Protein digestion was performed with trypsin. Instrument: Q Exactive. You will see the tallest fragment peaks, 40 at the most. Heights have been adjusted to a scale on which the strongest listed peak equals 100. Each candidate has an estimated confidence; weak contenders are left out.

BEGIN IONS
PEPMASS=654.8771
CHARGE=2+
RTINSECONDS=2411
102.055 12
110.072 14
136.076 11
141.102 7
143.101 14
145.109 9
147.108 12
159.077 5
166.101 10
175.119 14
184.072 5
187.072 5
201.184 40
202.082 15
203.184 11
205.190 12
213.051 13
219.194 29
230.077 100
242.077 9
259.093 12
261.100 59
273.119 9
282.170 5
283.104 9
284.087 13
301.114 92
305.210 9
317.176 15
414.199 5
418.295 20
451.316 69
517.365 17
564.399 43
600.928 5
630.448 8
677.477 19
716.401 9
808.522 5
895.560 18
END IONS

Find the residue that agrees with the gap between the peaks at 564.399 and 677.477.
The two peaks differ by 113.078; this matches leucine or isoleucine (L/I), residue mass 113.084.

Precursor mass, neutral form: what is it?
The expression (m/z − 1.00728) × 2 evaluates to 1307.740 Da.

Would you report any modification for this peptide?
Yes, the peptide is modified: an iTRAQ 8-plex tag on K9.

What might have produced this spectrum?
{"NDALSMIIK[iTRAQ8plex]": 0.99}

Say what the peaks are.
m/z 451.316: y1+
m/z 564.399: y2+
m/z 677.477: y3+
m/z 808.522: y4+
m/z 895.560: y5+
m/z 230.077: b2+
m/z 301.114: b3+
m/z 414.199: b4+
m/z 213.051: b2-NH3+
m/z 283.104: b3-H2O+
m/z 284.087: b3-NH3+
m/z 202.082: a2+
m/z 273.119: a3+
m/z 159.077: int(DA-CO)
m/z 187.072: int(DA)
m/z 305.210: whole tag

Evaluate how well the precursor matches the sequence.
A theoretical m/z of 654.8786 puts the error at -2.2 ppm.

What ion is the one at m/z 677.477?
Peak m/z 677.477 -> y3+: the last 3 residues (IIK), charge 1+.